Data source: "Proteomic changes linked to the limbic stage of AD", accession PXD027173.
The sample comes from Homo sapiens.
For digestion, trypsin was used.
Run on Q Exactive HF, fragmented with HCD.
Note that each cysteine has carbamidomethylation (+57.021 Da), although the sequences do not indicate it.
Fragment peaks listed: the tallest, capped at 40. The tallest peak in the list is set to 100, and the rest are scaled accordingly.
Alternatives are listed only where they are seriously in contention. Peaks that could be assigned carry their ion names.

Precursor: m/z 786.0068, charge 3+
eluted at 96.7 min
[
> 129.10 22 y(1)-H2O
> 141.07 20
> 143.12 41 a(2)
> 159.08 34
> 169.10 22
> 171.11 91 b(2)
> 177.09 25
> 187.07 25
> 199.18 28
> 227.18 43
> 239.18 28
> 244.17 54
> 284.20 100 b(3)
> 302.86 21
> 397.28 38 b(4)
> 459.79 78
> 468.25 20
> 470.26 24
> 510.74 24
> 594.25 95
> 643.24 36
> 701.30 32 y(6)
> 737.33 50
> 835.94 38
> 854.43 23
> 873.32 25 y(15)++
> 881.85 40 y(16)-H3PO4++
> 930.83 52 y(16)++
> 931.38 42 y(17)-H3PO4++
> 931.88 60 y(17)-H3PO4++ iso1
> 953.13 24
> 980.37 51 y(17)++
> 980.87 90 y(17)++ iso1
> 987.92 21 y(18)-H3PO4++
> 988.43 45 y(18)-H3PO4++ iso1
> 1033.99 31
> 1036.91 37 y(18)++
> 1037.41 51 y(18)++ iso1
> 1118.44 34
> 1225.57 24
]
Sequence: VAILVDDMADTCGT(+79.97)ICHAADK (45%); VAILVDDMADT(+79.97)CGTICHAADK (45%)
Precursor neutral mass: 2354.999 Da